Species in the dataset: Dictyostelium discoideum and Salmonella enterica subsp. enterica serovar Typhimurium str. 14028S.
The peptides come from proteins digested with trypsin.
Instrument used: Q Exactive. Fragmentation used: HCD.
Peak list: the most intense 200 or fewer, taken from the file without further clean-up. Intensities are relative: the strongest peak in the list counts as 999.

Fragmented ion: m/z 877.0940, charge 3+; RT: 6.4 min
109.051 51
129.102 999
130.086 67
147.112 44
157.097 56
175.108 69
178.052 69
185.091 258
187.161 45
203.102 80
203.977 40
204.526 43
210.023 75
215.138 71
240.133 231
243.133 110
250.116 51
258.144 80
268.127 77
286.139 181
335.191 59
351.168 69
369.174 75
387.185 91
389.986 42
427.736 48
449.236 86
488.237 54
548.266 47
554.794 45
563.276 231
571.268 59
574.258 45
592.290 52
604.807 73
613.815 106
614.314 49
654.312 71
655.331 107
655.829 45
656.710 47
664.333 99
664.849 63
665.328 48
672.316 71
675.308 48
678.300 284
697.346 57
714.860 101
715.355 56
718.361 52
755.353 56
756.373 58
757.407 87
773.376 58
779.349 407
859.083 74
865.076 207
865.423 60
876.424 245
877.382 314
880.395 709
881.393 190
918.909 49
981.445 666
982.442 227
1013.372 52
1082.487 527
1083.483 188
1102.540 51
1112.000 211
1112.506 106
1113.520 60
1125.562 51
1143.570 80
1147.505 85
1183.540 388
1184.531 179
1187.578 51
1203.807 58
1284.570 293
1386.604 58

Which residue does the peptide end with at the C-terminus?
Lysine [K].

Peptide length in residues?
25 amino acid residues.

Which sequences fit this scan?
{"IEKPTTSPSTTTTTTTTTTDNNTSK": "99%"}

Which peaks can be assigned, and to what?
129.102: y1-H2O+; 880.395: y8+; 981.445: y9+; 1082.487: y10+; 779.349: y7+; 1183.540: y11+; 1284.570: y12+; 678.300: y6+; 185.091: internal-SP; 240.133: internal-EK-H2O; 563.276: y5+; 982.442: y9+ iso1; 881.393: y8+ iso1; 1083.483: y10+ iso1; 286.139: internal-TSP; 243.133: b2+; 613.815: b12-H2O++; 714.860: b14-H2O++; 664.333: b13-H2O++; 387.185: internal-PTTS; 757.407: b7+; 449.236: y4+; 258.144: internal-EK; 1143.570: b11+; 203.102: internal-TT; 268.127: internal-TSP-H2O; 215.138: a2+; 175.108: internal-TT-CO; 130.086: y1-NH3+; 571.268: internal-PTTSPS; 335.191: y3+; 157.097: internal-SP-CO; 715.355: b14-H2O++ iso1; 1125.562: b11-H2O+; 614.314: b12-H2O++ iso1; 427.736: b8++; 147.112: y1+

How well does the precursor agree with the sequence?
That is an error of -0.5 ppm, since the calculated m/z is 877.0944.

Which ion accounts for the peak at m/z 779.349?
The annotation at m/z 779.349 is y7+, which stands for the last 7 residues (TDNNTSK), charge 1+.

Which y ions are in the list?
y1, y3, y4, y5, y6, y7, y8, y9, y10, y11 and y12.

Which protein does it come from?
WD40 repeat-containing protein (wdr75, Q55EH5, Dictyostelium discoideum), residues 850 to 874.